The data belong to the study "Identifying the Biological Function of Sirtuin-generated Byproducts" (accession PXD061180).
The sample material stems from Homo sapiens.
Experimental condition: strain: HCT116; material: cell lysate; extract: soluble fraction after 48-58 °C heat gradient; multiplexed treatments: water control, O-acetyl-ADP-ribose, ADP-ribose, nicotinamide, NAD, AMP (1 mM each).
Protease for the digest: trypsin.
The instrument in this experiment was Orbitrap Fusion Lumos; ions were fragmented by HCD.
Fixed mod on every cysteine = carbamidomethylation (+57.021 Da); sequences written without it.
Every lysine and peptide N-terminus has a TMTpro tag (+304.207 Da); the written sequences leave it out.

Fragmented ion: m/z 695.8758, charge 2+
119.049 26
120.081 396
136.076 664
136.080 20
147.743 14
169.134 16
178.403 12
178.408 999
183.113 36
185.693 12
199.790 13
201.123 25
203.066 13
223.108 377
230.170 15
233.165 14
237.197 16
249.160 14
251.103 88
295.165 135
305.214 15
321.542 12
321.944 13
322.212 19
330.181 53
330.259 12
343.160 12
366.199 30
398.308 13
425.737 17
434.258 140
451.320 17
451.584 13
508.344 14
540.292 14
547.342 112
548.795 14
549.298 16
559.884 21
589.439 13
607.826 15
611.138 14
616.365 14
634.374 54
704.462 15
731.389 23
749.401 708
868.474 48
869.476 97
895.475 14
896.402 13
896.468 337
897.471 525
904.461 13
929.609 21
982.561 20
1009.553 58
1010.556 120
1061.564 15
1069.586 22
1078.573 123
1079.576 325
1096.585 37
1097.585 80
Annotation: 295.17 is y2 +YL, 434.26 is b1 +E, 547.34 is b2 +L, 634.37 is b3 +S, 749.40 is b4 +D, 896.47 is b5 +F, 1009.55 is b6 +I, 1096.59 is b7 +S, 616.37 is b3-H2O, 731.39 is b4-H2O, 1078.57 is b7-H2O, 868.47 is a5, 183.11 is internal LS-H2O, 201.12 is internal LS, 203.07 is internal SD, 223.11 is internal SY-CO, 251.10 is internal SY, 120.08 is F immonium, 136.08 is Y immonium, 305.21 is whole tag
Peptide candidates:
- ELSDFISYL, 99%
Elemental formula: C59[13C]7H100N10[15N]2O20
Monoisotopic mass: 1389.7352 Da
Share of listed intensity explained: 55%
Cleavages seen: 7 of 8
Protein: Protein disulfide-isomerase A3 (PDIA3, P30101)
Residues: 472-480
Termini: one end was not made by the enzyme